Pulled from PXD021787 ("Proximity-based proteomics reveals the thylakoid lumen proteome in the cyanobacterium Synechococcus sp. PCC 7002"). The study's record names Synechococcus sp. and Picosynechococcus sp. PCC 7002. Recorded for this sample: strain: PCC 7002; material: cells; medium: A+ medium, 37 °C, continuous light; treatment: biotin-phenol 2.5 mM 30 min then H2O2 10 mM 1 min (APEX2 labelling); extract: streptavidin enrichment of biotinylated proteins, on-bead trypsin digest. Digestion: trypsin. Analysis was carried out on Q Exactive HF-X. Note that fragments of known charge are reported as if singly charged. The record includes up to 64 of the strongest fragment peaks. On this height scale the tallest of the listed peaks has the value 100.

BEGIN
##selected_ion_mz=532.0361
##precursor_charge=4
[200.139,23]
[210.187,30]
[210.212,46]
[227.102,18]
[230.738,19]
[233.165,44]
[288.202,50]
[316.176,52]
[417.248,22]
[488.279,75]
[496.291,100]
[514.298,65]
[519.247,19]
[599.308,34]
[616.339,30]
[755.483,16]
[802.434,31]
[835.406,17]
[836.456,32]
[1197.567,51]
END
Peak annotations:
mz,ion
200.14,b2
288.20,y2
417.25,y3
488.28,y4
599.31,y5-NH3
616.34,y5
Sequence: AKPEEITERVENIQAELR (fairly confident, 90%)
Modifications: none | Chemical formula: C90H153N27O32 | Calculated mass: 2124.1175 Da | Precursor error: -1.0 ppm | Intensity explained: 30% | Backbone bonds with an ion: 5 of 17 | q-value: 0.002 | Source protein: Alanine--tRNA ligase (alaS, B1XP68) | Location: 721-738 | Precursor neutral mass: 2124.115 Da